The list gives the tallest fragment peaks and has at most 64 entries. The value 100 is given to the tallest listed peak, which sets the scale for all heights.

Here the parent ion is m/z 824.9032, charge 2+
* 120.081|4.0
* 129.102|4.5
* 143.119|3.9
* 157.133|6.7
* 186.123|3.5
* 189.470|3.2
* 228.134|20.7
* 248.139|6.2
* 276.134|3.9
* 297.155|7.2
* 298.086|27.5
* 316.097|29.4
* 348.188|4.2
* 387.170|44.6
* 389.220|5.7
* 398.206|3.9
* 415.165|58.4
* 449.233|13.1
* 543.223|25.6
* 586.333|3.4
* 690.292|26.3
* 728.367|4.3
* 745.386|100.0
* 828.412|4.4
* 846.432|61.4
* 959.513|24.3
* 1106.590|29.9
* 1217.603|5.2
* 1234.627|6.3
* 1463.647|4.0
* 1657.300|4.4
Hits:
* C[+39.9949]TAVQFLTPAQTSNK, leaning, 70%
* another sequence or form, doubtful, 30%
Neutral mass: 1647.792 Da
Peak labels: 120.081 is imm. F, 129.102 is y(1)-H2O+, 228.134 is int VQ, 248.139 is int QF-CO, 276.134 is int QF, 297.155 is int PAQ, 298.086 is b(3)-H2O+, 316.097 is b(3)+, 348.188 is y(3)+, 387.170 is a(4)+, 389.220 is int QFL, 398.206 is int TPAQ, 415.165 is b(4)+, 449.233 is y(4)+, 543.223 is b(5)+, 690.292 is b(6)+, 745.386 is y(7)+, 846.432 is y(8)+, 959.513 is y(9)+, 1106.590 is y(10)+

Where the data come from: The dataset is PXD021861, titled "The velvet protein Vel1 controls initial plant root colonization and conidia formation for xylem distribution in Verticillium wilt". The material is from Verticillium dahliae JR2. Experimental condition: strain: JR2; material: mycelium; medium: potato dextrose medium; time: 72 h growth; extract: GFP-Trap affinity pull-down. Peptides were generated by digestion with trypsin. What were the spectra measured on? Q Exactive HF. Processing: isotope clusters collapsed and converted to charge 1; other peaks left as measured.